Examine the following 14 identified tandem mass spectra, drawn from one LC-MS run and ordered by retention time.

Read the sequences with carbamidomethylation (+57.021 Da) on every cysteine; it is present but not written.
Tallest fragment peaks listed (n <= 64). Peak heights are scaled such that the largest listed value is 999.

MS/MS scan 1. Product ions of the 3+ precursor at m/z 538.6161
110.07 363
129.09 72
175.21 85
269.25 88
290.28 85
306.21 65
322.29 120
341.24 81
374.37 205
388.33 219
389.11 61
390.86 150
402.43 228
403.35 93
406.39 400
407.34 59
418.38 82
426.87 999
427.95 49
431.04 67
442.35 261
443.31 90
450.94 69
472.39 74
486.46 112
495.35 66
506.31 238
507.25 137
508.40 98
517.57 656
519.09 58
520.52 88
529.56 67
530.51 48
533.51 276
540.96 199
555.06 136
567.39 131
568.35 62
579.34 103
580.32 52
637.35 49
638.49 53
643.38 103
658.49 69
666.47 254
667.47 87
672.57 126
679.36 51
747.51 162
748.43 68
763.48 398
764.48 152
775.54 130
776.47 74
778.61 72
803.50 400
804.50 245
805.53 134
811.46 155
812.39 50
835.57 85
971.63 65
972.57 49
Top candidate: LARPEVHPAHPM(+15.99)SR - almost certain
PTMs: oxidation on M12
Chemical formula: C69H112N24O19S
Matched intensity: 37%
What each peak is:
175.21: y1
506.31: y4
643.38: y5
322.29: y5^2
811.46: y7
406.39: y7^2
637.35: y11^2
341.24: b3
567.39: b5
666.47: b6
803.50: b7
402.43: b7^2
450.94: b8^2
971.63: b9
486.46: b9^2
555.06: b10^2
638.49: a6
110.07: imm(H)
568.35: b5+i
667.47: b6+i
804.50: b7+i
812.39: y7+i
972.57: b9+i

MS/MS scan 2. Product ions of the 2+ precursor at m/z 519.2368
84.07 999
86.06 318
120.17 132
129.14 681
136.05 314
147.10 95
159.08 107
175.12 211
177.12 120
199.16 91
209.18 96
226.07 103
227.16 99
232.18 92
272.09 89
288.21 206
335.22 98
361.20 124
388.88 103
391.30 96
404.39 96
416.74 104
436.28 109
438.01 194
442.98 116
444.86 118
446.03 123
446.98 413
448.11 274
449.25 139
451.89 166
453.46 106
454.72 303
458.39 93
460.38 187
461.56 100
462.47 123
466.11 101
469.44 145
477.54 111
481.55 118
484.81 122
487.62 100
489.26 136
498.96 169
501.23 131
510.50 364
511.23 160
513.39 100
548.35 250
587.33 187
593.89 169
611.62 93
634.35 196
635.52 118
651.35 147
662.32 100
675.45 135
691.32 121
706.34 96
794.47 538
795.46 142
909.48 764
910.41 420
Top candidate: KDCWICR - almost certain
PTMs: only the fixed ones
Chemical formula: C43H68N14O12S2
Matched intensity: 27%
What each peak is:
175.12: y1
335.22: y2
634.35: y4
794.47: y5
909.48: y6
226.07: b2-18
510.50: precursor-18^2
86.06: imm(L/I)
159.08: imm(W)
795.46: y5+i
910.41: y6+i

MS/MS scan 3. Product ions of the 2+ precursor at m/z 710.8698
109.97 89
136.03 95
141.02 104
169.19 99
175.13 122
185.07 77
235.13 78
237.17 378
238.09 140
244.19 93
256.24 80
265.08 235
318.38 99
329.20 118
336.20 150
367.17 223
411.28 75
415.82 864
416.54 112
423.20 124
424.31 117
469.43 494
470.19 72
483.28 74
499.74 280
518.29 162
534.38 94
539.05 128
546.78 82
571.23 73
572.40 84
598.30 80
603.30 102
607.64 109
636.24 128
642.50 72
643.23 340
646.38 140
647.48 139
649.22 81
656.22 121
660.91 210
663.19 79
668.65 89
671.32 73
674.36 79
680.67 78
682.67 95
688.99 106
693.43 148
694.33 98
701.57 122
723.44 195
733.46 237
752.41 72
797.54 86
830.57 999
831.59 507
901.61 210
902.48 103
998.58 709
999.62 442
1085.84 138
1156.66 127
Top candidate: TYASPAPPPQHVR - almost certain
PTMs: none
Chemical formula: C64H97N19O18
Matched intensity: 57%
What each peak is:
175.13: y1
411.28: y3
636.24: y5
733.46: y6
367.17: y6^2
830.57: y7
415.82: y7^2
901.61: y8
998.58: y9
499.74: y9^2
1085.84: y10
1156.66: y11
265.08: b2
336.20: b3
423.20: b4
256.24: y2-18
318.38: b3-18
671.32: b7-17
237.17: a2
109.97: imm(H)
136.03: imm(Y)
831.59: y7+i
902.48: y8+i
999.62: y9+i

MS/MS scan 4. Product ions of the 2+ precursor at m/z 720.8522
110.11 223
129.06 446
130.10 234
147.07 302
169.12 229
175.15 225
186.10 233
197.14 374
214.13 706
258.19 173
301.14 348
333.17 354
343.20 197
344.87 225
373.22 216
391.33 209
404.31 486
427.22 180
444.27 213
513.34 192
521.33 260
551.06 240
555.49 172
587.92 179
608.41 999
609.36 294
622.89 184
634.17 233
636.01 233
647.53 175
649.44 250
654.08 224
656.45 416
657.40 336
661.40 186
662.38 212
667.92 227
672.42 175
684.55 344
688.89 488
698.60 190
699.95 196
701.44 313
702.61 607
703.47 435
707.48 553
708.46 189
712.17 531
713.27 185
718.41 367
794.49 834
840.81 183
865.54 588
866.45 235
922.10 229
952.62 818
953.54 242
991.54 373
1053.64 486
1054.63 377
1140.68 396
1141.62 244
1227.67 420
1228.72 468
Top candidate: VNSSTSASVGFAGEK - almost certain
PTMs: none
Chemical formula: C60H97N17O24
Matched intensity: 48%
What each peak is:
147.07: y1
333.17: y3
404.31: y4
608.41: y6
707.48: y7
794.49: y8
865.54: y9
952.62: y10
1053.64: y11
1140.68: y12
1227.67: y13
214.13: b2
301.14: b3
647.53: b7
258.19: y2-18
197.14: b2-17
712.17: precursor-18^2
609.36: y6+i
708.46: y7+i
866.45: y9+i
953.54: y10+i
1054.63: y11+i
1141.62: y12+i

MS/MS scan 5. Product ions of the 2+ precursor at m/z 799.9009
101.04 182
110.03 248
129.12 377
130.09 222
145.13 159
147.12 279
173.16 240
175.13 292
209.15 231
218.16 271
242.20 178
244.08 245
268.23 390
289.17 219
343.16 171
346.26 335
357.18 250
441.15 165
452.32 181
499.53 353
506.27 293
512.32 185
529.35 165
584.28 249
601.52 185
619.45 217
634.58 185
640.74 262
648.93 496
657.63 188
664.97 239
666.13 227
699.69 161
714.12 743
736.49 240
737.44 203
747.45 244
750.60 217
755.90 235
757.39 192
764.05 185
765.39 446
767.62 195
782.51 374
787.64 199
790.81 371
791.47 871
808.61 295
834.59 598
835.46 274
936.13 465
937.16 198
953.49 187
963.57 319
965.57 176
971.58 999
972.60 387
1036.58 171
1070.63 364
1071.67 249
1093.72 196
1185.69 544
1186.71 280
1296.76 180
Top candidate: ATLQDVHSQLCQAK - almost certain
PTMs: only the fixed ones
Chemical formula: C66H111N21O23S
Matched intensity: 48%
What each peak is:
147.12: y1
218.16: y2
346.26: y3
506.27: y4
619.45: y5
747.45: y6
834.59: y7
971.58: y8
1070.63: y9
1185.69: y10
657.63: y11^2
714.12: y12^2
173.16: b2
529.35: b5
765.39: b7
1093.72: b10
129.12: y1-18
953.49: y8-18
268.23: b3-18
512.32: b5-17
145.13: a2
790.81: precursor-18^2
110.03: imm(H)
972.60: y8+i
1071.67: y9+i
1186.71: y10+i

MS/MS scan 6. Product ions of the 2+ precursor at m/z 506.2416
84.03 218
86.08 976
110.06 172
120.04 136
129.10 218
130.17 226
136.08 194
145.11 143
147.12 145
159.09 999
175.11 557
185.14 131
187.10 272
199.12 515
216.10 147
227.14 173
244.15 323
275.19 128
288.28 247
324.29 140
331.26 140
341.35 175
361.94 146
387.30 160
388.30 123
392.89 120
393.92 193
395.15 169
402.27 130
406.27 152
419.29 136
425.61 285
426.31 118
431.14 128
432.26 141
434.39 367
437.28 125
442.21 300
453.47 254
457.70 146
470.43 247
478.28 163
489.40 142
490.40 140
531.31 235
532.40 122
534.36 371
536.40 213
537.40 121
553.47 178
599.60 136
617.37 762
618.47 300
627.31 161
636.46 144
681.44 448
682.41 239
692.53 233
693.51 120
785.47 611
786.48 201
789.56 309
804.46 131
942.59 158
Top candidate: SGWM(+15.99)M(+15.99)VIR - almost certain
PTMs: oxidation on M4 and oxidation on M5
Chemical formula: C43H70N12O12S2
Matched intensity: 32%
What each peak is:
175.11: y1
288.28: y2
387.30: y3
534.36: y4
681.44: y5
341.35: y5^2
434.39: y6^2
145.11: b2
331.26: b3
478.28: b4
86.08: imm(L/I)
159.09: imm(W)
682.41: y5+i

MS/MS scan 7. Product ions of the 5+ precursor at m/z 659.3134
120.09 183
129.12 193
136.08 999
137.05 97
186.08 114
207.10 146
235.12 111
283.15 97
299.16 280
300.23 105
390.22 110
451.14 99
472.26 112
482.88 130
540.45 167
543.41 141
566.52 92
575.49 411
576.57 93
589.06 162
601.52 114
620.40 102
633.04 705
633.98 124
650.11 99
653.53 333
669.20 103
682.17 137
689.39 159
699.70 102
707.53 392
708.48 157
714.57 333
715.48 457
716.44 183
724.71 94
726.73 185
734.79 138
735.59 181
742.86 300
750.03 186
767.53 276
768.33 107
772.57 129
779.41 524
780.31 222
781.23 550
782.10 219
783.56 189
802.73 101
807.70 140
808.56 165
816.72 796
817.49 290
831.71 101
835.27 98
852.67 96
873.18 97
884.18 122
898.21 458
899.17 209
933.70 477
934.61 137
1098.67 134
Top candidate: YYAAAHNLRPQQFAYAYDANGKPM(+15.99)SWSR - highly likely
PTMs: oxidation on M24
Chemical formula: C149H210N42O42S
Matched intensity: 54%
What each peak is:
682.17: y5
779.41: y6
390.22: y6^2
482.88: y8^2
575.49: y10^2
633.04: y11^2
714.57: y12^2
750.03: y13^2
831.71: y14^2
707.53: b12^2
781.23: b13^2
816.72: b14^2
898.21: b15^2
933.70: b16^2
715.48: b18^3
451.14: b4-18
299.16: a2
120.09: imm(F)
136.08: imm(Y)
780.31: y6+i

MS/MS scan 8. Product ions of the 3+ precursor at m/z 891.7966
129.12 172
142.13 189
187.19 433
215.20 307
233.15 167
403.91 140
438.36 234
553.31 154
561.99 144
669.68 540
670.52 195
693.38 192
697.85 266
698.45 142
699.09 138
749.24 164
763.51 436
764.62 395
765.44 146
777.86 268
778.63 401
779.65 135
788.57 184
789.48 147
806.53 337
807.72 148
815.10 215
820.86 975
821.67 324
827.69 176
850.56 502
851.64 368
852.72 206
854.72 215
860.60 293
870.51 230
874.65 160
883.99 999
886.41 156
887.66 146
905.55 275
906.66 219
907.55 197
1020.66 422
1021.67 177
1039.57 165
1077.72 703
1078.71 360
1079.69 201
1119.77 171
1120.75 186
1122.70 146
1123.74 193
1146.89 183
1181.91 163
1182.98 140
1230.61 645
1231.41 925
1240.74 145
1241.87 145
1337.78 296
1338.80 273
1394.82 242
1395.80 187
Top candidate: ITPATNHATIVCGPYGGISPLDYKK - almost certain
PTMs: only the fixed ones
Chemical formula: C120H189N31O36S
Matched intensity: 53%
What each peak is:
438.36: y3
553.31: y4
763.51: y6
850.56: y7
1077.72: y10
1240.74: y11
1337.78: y12
669.68: y12^2
1394.82: y13
697.85: y13^2
777.86: y14^2
883.99: y16^2
1181.91: y22^2
1230.61: y23^2
820.86: y23^3
215.20: b2
806.53: b8
403.91: b8^2
1119.77: b11
187.19: a2
827.69: y15^2 or b16^2
1020.66: y9 or b10
807.72: b8+i
1078.71: y10+i
1338.80: y12+i
1395.80: y13+i

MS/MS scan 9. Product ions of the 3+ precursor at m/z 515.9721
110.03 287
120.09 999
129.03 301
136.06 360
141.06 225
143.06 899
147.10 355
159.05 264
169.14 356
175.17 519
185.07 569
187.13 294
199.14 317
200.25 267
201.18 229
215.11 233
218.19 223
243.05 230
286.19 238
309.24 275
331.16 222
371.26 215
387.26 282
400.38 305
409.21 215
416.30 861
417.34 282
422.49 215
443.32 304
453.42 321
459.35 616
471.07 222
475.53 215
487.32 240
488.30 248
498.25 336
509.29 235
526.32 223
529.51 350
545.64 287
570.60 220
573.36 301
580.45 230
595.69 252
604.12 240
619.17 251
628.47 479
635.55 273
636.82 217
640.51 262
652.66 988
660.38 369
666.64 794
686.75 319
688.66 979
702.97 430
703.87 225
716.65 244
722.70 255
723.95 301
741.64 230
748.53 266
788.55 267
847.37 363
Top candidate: GLPAVHTEIVIPTAK - almost certain
PTMs: none
Chemical formula: C71H120N18O20
Matched intensity: 24%
What each peak is:
147.10: y1
218.19: y2
416.30: y4
529.51: y5
628.47: y6
741.64: y7
371.26: y7^2
688.66: y13^2
509.29: b10^2
143.06: a2
110.03: imm(H)
417.34: y4+i

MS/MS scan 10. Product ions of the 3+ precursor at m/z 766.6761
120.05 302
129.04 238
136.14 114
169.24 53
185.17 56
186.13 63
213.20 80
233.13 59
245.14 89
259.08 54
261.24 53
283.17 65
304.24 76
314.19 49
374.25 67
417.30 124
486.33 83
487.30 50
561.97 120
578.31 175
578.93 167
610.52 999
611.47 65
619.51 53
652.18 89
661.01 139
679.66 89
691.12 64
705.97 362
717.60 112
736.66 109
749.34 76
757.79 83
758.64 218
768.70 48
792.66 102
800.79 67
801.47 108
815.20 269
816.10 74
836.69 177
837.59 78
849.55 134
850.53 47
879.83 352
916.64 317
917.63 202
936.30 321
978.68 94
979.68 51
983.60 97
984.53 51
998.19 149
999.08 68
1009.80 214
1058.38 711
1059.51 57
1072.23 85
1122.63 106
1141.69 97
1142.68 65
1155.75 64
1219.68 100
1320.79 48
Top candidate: GVFYCAEDGSAYEGEFVGGRK - almost certain
PTMs: only the fixed ones
Chemical formula: C101H144N26O34S
Matched intensity: 27%
What each peak is:
417.30: y4
849.55: y8
978.68: y9
1141.69: y10
736.66: y14^2
800.79: y15^2
836.69: y16^2
916.64: y17^2
998.19: y18^2
304.24: b3
661.01: b12^2
129.04: a2 or y1-18
792.66: y7 or y15-17^2
120.05: imm(F)
136.14: imm(Y)
850.53: y8+i
979.68: y9+i
1142.68: y10+i

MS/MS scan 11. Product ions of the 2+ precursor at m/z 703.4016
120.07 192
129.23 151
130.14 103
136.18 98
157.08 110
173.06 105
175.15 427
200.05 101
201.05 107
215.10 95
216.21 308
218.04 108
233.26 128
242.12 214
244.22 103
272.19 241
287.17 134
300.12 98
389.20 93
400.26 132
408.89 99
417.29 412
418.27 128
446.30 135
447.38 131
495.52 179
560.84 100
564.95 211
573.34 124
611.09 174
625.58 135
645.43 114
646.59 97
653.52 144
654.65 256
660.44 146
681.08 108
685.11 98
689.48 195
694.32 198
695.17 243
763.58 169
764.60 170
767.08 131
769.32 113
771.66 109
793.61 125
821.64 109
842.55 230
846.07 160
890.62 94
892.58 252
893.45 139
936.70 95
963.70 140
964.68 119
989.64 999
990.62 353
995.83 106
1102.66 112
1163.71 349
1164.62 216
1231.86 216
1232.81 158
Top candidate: LFRPAGSLFLER - almost certain
PTMs: none
Chemical formula: C66H104N18O16
Matched intensity: 41%
What each peak is:
175.15: y1
764.60: y6
821.64: y7
892.58: y8
989.64: y9
842.55: b8
1102.66: b10
1231.86: b11
157.08: y1-18
287.17: y2-17
660.44: y5-17
233.26: a2
400.26: b3-17 or y3-17
417.29: y3 or b3
495.52: y9^2 or b9^2
120.07: imm(F)
893.45: y8+i
990.62: y9+i
1232.81: b11+i

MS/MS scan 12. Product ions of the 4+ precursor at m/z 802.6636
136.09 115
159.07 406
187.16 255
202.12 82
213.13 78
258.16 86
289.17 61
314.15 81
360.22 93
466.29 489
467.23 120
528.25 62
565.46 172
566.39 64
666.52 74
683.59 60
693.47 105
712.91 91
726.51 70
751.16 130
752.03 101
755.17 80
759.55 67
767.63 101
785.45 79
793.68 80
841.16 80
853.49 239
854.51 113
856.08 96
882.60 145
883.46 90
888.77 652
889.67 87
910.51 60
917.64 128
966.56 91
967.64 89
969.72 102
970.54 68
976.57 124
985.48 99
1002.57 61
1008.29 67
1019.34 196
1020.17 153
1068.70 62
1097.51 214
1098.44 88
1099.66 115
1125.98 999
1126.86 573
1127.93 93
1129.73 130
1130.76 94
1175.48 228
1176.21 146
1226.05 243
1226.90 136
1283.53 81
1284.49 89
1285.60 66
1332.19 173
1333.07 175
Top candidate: SVASNSPDTVGGVVARPTLNGVYLCQVPHGR - almost certain
PTMs: only the fixed ones
Chemical formula: C137H223N43O44S
Matched intensity: 53%
What each peak is:
466.29: y4
693.47: y6
853.49: y7
966.56: y8
1129.73: y9
969.72: y17^2
1019.34: y18^2
1068.70: y19^2
712.91: y19^3
1097.51: y20^2
1125.98: y21^2
751.16: y21^3
1175.48: y22^2
1226.05: y23^2
1283.53: y24^2
1332.19: y25^2
1008.29: y29^3
187.16: b2
258.16: b3
528.25: b6-18
159.07: a2
565.46: y5 or y9^2
856.08: y15^2 or y24^3
136.09: imm(Y)
467.23: y4+i
854.51: y7+i
1130.76: y9+i

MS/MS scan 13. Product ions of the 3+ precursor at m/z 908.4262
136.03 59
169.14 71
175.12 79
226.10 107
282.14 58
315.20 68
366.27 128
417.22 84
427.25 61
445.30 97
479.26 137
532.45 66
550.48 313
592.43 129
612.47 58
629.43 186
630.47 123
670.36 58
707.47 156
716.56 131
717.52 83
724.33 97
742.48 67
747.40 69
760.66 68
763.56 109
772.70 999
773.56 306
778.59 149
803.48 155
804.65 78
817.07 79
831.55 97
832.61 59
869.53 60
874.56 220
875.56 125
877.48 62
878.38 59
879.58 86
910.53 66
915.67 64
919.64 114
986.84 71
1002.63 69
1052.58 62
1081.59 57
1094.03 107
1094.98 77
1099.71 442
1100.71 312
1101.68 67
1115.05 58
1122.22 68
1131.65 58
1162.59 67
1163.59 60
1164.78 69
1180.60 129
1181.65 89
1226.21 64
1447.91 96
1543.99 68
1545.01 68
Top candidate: LM(+15.99)GETSQDSSQPPSYPQASSPPFLR - almost certain
PTMs: oxidation on M2
Chemical formula: C117H179N31O42S
Matched intensity: 53%
What each peak is:
175.12: y1
532.45: y4
629.43: y5
315.20: y5^2
716.56: y6
803.48: y7
874.56: y8
1002.63: y9
1099.71: y10
550.48: y10^2
724.33: y13^2
1543.99: y14
772.70: y14^2
1052.58: b10
1180.60: b11
612.47: y5-17
1081.59: y10-18
1162.59: b11-18
763.56: b7 or y14-18^2
804.65: y7+i
875.56: y8+i
1100.71: y10+i
1181.65: b11+i
1545.01: y14+i

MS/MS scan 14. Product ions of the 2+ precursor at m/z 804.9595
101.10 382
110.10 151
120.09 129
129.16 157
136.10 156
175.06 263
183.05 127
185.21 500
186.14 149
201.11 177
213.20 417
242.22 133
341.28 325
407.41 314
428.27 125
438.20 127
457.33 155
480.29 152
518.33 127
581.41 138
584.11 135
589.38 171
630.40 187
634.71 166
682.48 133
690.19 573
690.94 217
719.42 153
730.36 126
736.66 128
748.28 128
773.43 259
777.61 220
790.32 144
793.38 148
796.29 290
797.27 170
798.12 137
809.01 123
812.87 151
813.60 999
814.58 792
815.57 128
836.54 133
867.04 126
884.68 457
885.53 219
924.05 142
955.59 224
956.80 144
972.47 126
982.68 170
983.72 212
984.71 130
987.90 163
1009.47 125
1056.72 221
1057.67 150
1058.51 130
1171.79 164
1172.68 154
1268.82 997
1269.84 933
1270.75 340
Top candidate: VIQPDTAAPPALIFR - almost certain
PTMs: none
Chemical formula: C75H121N19O20
Matched intensity: 48%
What each peak is:
175.06: y1
813.60: y7
407.41: y7^2
884.68: y8
955.59: y9
1056.72: y10
1171.79: y11
1268.82: y12
213.20: b2
341.28: b3
438.20: b4
690.19: y13-18^2
185.21: a2
796.29: precursor-18^2
120.09: imm(F)
885.53: y8+i
1057.67: y10+i
1269.84: y12+i

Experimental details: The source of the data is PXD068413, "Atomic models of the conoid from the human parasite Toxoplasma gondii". This one is from Toxoplasma gondii. Digestion: trypsin. Spectra from Orbitrap Eclipse. Fragment masses are of low resolution, good to about 0.5 m/z.